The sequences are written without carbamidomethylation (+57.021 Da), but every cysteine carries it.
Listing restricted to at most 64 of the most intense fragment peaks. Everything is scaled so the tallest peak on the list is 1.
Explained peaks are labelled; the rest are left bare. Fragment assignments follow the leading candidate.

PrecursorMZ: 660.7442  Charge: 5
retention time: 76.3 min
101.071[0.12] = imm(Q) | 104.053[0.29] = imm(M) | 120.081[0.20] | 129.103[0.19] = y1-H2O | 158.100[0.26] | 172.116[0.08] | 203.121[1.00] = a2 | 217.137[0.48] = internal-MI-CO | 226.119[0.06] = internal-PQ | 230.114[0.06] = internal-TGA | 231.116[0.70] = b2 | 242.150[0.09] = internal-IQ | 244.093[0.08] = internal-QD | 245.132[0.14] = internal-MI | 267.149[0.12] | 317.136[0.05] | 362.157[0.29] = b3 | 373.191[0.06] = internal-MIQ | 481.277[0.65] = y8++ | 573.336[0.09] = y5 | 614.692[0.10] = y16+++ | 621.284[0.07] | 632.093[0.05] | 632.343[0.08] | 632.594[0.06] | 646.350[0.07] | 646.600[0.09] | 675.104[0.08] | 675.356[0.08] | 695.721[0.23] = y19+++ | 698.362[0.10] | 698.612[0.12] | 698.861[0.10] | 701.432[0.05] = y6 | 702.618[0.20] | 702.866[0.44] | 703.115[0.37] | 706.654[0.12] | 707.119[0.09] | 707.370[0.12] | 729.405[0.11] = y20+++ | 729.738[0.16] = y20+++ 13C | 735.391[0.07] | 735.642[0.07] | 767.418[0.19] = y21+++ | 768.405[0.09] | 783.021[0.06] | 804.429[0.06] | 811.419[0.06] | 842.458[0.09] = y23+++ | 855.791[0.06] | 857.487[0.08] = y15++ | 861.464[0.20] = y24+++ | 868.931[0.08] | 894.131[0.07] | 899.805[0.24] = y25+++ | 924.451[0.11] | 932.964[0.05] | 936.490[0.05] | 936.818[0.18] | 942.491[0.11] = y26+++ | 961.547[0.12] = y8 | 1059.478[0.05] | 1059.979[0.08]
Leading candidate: MVMIQDGPQNTGADKPLRITGDPYKVQQAK
Certainty: 90%
Calculated mass: 3298.6802 Da | Precursor mass error: +1.3 ppm | Intensity explained: 59% | Protein's organism: Homo sapiens | Measured neutral mass: 3298.685 Da | Order not shown by the fragments: M1-V2, P8-Q9, G12-D14, P16-D22, P23-Y24, V26-K30

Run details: The sample is from Homo sapiens. enzyme=trypsin. The data were collected using HCD fragmentation.